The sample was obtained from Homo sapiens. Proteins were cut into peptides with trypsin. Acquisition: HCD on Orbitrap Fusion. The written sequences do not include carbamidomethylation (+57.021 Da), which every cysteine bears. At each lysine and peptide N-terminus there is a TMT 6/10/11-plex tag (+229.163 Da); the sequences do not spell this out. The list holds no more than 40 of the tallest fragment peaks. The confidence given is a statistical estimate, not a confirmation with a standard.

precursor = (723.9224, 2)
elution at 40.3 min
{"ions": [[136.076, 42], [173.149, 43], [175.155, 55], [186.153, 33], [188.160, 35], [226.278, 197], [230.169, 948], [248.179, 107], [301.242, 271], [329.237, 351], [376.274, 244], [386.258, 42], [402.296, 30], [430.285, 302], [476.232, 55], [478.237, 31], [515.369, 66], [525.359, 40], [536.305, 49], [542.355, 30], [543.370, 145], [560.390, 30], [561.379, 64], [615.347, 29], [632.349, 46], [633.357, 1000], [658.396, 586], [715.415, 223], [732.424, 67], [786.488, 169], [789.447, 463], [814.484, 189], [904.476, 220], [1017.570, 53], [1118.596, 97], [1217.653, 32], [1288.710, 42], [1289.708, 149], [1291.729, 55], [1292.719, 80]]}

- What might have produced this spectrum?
  VTLN[Deamidated]GVPCK, confident, 99%

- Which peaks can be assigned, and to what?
  230.169 (tag ion), 301.242 (a1), 329.237 (b1), 376.274 (y1), 430.285 (b2), 515.369 (a3), 525.359 (b3-H2O), 536.305 (y2), 543.370 (b3), 615.347 (y3-H2O), 633.357 (y3), 658.396 (b4), 715.415 (b5), 732.424 (y4), 786.488 (a6), 789.447 (y5), 814.484 (b6), 904.476 (y6), 1118.596 (y8)

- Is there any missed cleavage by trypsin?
  No site was missed.

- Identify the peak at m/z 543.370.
  The signal at m/z 543.370 is annotated b3: the first 3 residues (VTL), charge 1+.